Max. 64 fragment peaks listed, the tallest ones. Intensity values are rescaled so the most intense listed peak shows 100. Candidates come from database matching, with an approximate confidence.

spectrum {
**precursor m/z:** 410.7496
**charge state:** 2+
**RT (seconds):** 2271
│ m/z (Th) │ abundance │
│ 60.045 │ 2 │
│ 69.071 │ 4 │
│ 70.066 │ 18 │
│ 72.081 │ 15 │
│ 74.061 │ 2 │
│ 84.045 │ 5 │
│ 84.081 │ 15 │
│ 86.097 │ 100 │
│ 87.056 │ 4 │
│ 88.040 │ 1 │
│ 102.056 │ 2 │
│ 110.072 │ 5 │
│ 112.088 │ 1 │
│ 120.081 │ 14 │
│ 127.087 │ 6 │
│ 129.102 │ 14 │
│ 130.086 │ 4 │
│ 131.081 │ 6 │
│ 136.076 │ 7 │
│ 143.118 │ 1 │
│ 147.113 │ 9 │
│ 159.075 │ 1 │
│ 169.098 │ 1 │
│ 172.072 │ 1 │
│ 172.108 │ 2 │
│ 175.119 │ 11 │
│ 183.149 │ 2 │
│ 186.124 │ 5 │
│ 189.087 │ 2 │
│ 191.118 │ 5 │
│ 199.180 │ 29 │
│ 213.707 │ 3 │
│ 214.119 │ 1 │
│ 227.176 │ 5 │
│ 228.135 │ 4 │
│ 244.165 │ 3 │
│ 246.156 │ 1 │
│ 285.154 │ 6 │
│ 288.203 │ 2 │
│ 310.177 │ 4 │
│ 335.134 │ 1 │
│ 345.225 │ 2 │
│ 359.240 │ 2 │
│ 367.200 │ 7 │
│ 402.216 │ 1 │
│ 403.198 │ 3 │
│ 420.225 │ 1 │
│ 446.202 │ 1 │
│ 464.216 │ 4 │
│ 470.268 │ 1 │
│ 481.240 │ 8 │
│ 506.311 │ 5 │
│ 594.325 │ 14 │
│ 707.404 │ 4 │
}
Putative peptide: IIINGYK
Assignment confidence: very high, 99%
Other possibilities: nothing close
Formula: C39H65N9O10; Calculated mass: 819.4854 Da; Precursor mass error: -1.0 ppm; Explained intensity: 64%; Backbone bonds with an ion: 6 of 6; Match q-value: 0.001; Protein: Obg-like ATPase 1 (DPMN_128752, A0A9D4H1F8); Location: 294-300; Precursor neutral mass: 819.485 Da; Order not fixed by the main ion series: none
Matched peaks:
* 84.081 = imm K-NH3
* 86.097 = imm L/I
* 87.056 = imm N
* 129.102 = y1-H2O
* 130.086 = y1-NH3
* 136.076 = imm Y
* 147.113 = y1
* 172.072 = internal NG
* 199.180 = a2
* 227.176 = b2
* 228.135 = internal IN
* 285.154 = internal ING
* 310.177 = y2
* 335.134 = internal NGY
* 367.200 = y3
* 464.216 = y4-NH3
* 481.240 = y4
* 594.325 = y5
* 707.404 = y6

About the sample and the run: Species of origin: Dreissena polymorpha. For digestion, trypsin was used. Acquired on Q Exactive HF.